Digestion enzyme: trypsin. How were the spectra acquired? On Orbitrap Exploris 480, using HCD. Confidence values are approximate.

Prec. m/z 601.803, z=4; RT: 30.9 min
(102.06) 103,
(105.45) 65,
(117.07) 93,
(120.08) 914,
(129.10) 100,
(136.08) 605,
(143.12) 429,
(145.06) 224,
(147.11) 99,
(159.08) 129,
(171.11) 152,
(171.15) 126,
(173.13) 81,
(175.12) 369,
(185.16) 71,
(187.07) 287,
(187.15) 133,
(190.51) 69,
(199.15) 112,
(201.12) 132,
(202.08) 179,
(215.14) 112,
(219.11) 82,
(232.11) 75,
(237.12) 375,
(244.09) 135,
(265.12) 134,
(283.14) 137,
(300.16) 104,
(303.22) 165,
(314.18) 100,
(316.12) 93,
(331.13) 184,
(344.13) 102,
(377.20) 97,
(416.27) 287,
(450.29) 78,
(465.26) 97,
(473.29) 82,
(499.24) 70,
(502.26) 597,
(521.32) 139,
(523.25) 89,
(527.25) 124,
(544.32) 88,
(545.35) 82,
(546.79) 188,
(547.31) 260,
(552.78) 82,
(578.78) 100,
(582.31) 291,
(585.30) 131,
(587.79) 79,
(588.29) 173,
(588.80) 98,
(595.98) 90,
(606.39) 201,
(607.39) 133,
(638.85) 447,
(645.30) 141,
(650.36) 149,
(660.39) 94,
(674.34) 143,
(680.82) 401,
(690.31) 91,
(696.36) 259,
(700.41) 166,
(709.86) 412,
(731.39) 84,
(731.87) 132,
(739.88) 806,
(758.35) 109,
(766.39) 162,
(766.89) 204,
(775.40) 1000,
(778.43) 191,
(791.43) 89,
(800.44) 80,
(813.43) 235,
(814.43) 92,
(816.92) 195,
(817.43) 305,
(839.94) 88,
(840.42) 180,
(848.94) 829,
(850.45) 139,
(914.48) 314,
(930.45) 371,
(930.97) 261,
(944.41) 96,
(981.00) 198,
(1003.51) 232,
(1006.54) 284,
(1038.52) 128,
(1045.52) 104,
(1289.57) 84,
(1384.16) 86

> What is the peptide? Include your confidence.
SGGELTYFASDIAYHADKFRR (confidence 99%)

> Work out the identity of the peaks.
102.06 = imm E, 117.07 = a2, 120.08 = imm F, 136.08 = imm Y, 145.06 = b2, 159.08 = int. AS, 175.12 = y1, 187.07 = int. GE, 187.15 = int. LT-28, 202.08 = b3, 215.14 = int. LT, 219.11 = int. FA, 237.12 = int. TY-28, 244.09 = int. GGE, 265.12 = int. TY, 300.16 = int. GEL, 331.13 = b4, 465.26 = y7^2, 527.25 = b6-18, 546.79 = y8^2, 582.31 = y9^2, 606.39 = y4, 638.85 = y10^2, 690.31 = b7-18, 696.36 = y11^2, 739.88 = y12^2, 766.39 = y13-18^2, 766.89 = y13-17^2, 775.40 = y13^2, 840.42 = y14-17^2, 848.94 = y14^2, 930.45 = y15^2, 981.00 = y16^2
Another precursor seems to contribute: VTPDMLGIMAR (2+, m/z 602.32): 201.12 = b2, 377.20 = y3, 547.31 = y5, 660.39 = y6, 791.43 = y7, 1003.51 = y9